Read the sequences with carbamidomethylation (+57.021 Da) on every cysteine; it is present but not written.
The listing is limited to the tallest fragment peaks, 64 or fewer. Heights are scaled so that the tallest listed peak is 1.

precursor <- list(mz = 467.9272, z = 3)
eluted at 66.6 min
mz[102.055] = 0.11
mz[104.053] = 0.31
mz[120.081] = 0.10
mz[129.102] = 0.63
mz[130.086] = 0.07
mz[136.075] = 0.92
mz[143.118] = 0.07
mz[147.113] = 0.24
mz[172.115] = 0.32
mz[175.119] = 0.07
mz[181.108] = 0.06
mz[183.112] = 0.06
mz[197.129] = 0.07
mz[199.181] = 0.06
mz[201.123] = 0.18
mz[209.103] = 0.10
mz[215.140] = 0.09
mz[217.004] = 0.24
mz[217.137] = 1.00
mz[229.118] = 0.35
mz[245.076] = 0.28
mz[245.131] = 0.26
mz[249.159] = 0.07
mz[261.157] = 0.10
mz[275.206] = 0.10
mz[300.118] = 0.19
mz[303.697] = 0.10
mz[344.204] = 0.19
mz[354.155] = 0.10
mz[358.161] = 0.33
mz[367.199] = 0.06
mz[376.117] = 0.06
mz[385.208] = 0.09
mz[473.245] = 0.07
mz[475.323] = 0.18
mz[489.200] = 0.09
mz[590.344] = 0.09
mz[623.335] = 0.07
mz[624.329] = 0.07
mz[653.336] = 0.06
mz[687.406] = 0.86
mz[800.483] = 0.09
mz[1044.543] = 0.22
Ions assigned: 147.113 y(1) +K | 275.206 y(2) +K | 475.323 y(4) +SL | 590.344 y(5) +D | 687.406 y(6) +P | 344.204 y(6)^2+ | 800.483 y(7) +I | 1044.543 y(9) +DE | 245.131 b(2) +MI | 473.245 b(4) +ID | 129.102 y(1)-H2O | 130.086 y(1)-NH3 | 217.137 a(2) | 183.112 internal SL-H2O | 201.123 internal SL | 229.118 internal ID | 245.076 internal DE | 300.118 internal PDS | 358.161 internal IDE | 102.055 Imm-E | 104.053 Imm-M
Assignment: MIIDEIPDSLKK
How sure: 0.99
Bond coverage: 9 of 11
Source protein: NCS2 family permease (IGS65_005830, A0AAX1K1M6)
Protein positions: 121-132
Species: Streptococcus mutans
Neutral mass: 1400.760 Da
Residues the ladder does not order: M1-I2, S9-L10

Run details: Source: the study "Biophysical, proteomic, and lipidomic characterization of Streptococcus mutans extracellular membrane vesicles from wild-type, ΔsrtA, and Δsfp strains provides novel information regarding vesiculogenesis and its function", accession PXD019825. Sample origin: Streptococcus mutans serotype C. Conditions of this sample: material: cytoplasmic membrane; medium: Terleckyj defined medium; genotype: sfp deletion. The digest was prepared with trypsin. Source instrument: Q Exactive HF.